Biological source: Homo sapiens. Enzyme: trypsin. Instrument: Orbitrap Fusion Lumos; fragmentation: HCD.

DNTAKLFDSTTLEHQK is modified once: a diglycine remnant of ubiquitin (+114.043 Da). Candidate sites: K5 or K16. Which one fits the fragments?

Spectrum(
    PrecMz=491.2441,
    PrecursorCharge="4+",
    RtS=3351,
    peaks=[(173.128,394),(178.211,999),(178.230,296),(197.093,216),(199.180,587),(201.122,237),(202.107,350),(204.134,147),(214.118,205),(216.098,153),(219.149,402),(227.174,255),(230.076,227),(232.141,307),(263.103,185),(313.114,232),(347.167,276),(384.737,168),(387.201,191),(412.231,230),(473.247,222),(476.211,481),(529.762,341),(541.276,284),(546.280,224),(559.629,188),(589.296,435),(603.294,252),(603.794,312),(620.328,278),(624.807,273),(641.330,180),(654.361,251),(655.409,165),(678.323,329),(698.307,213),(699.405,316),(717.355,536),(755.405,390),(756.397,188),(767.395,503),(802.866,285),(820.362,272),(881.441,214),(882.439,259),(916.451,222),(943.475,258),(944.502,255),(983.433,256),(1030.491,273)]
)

The modification is located at K5, i.e. DNTAK[+114.0429]LFDSTTLEHQK. Localization to K5 is in line with y(9)++ at 529.762, y(4) at 541.276 and y(6) at 755.405; localization to K16 is not.

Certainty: confident, 99%
Assignments: y(6) 755.405, y(9)++ 529.762, y(10)++ iso1 603.794, y(4) 541.276, y(8) 943.475, y(10)++ 603.294, y(5) 654.361, b(3)-H2O 313.114, y(3) 412.231, b(2) 230.076